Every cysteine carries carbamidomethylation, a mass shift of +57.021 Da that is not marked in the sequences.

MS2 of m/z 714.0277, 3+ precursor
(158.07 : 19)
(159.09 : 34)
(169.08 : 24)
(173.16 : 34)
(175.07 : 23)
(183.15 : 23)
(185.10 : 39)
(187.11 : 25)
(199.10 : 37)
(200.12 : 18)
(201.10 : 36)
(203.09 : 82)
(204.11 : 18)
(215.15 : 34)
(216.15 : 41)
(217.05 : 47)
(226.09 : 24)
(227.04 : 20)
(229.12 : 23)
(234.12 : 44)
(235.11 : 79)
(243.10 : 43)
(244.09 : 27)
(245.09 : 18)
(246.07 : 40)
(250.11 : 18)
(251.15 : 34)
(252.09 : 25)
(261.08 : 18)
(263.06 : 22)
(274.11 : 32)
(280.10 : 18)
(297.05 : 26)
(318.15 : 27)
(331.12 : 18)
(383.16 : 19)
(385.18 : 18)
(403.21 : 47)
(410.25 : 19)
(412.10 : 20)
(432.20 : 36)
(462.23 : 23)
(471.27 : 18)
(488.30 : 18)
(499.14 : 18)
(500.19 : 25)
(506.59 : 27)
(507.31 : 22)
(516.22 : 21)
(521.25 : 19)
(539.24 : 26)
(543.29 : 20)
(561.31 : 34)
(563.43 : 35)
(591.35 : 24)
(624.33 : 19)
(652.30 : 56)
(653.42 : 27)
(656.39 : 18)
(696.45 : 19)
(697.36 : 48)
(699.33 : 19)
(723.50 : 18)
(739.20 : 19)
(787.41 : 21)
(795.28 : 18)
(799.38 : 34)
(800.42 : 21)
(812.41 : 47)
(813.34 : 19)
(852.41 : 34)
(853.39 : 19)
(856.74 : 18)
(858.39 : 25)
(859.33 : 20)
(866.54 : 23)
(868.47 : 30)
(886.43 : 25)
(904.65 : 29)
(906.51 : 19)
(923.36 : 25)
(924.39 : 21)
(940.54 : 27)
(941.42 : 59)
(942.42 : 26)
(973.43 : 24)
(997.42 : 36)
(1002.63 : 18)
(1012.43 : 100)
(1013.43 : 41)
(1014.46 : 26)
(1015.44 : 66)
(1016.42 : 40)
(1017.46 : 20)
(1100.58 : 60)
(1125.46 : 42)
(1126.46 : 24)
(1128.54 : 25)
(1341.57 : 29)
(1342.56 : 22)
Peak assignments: {"y2+": 318.15, "y3+": 432.20, "y4+": 561.31, "y5+": 697.36, "y6+": 812.41, "y7+": 941.42, "y7++": 471.27, "y8+": 1012.43, "y9+": 1125.46, "y9++": 563.43, "y11+": 1341.57, "y16++": 1002.63, "b2+": 297.05, "b3+": 410.25, "b4+": 539.24, "b5+": 652.30, "b6+": 799.38, "b7+": 886.43, "b8+": 1015.44, "b9+": 1128.54, "y7-H2O+": 923.36, "b2-NH3+": 280.10, "b4-H2O+": 521.25, "b10-H2O++": 591.35, "a5+": 624.33, "a7+": 858.39, "b5+ iso1": 653.42, "b6+ iso1": 800.42, "y6+ iso1": 813.34, "y7+ iso1": 942.42, "y8+ iso1": 1013.43, "b8+ iso1": 1016.42, "y9+ iso1": 1126.46, "y11+ iso1": 1342.56}
Top hit: K(+8)CLELFSELAEDK(+8)ENYK(+8) (99%)
Precursor mass error: -0.3 ppm
Cleavages seen: 15 of 16
Organism: Homo sapiens
Observed mass: 2139.061 Da
Order taken from the database: Y16-K17

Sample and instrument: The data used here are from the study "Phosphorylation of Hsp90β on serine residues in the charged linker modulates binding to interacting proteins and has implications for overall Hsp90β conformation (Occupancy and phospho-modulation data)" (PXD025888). The analysed material came from Homo sapiens. What were the spectra measured on? Orbitrap Fusion. Expect fragment mass errors of up to 0.5 m/z.